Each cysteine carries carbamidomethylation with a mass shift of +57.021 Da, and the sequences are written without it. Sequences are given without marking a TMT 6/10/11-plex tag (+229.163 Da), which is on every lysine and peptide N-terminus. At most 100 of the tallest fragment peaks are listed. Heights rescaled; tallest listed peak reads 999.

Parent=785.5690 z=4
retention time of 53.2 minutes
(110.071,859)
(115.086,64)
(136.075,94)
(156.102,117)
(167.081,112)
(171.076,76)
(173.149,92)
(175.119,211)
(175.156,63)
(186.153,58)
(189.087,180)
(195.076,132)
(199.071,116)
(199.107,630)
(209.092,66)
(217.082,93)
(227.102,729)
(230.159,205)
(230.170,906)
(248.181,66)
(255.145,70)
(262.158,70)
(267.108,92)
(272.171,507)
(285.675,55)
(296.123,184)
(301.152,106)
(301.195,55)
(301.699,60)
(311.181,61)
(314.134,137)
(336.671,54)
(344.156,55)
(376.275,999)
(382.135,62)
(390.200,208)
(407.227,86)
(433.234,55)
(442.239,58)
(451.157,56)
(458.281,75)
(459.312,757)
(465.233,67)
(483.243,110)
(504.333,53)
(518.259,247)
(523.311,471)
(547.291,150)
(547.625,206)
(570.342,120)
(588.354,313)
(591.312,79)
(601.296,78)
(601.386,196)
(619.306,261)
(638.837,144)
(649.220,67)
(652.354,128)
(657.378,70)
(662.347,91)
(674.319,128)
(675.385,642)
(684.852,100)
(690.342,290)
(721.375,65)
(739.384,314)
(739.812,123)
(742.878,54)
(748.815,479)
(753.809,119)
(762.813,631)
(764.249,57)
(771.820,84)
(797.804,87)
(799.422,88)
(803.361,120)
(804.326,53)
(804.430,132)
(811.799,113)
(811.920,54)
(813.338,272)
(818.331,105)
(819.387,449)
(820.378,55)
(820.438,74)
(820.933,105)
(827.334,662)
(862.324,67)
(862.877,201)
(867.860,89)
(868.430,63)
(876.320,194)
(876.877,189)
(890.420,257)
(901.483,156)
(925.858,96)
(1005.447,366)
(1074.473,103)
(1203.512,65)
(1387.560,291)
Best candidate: CQTAEADS[Phospho]ES[Phospho]DHEVPEPESEM[Oxidation]K
Match probability: 99%
Elemental formula: C115[13C]8H195N29[15N]2O56P2S2
Theoretical neutral mass: 3138.2490 Da
Mass error: -0.7 ppm
Intensity explained: 50%
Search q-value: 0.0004
From protein: Condensin complex subunit 3 (NCAPG, Q9BPX3)
Measured neutral mass: 3138.247 Da
Identified fragments:
  376.275 y(1)
  523.311 y(2)
  262.158 y(2)²⁺
  652.354 y(3)
  739.384 y(4)
  868.430 y(5)
  483.243 y(6)²⁺
  390.200 b(1)
  518.259 b(2)
  619.306 b(3)
  690.342 b(4)
  819.387 b(5)
  890.420 b(6)
  1005.447 b(7)
  459.312 y(2)-CH4SO
  230.159 y(2)-CH4SO²⁺
  588.354 y(3)-CH4SO
  675.385 y(4)-CH4SO
  721.375 y(4)-H2O
  804.430 y(5)-CH4SO
  901.483 y(6)-CH4SO
  601.296 b(3)-H2O
  1074.473 b(8)-H3PO4
  1203.512 b(9)-H3PO4
  811.799 b(12)-H3PO4²⁺
  876.320 b(13)-H3PO4²⁺
  925.858 b(14)-H3PO4²⁺
  591.312 a(3)
  662.347 a(4)
  296.123 int PES-H2O
  301.152 int QTA
  314.134 int PES
  382.135 int DHE
  110.071 immonium H
  230.170 cleaved tag

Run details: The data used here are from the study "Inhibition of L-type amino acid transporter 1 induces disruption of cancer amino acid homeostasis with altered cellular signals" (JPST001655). Material from Homo sapiens was analysed. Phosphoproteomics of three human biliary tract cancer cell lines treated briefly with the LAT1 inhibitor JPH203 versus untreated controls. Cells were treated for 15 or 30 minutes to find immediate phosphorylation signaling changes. Enzyme used for proteolysis: trypsin. Acquisition was done on Q Exactive.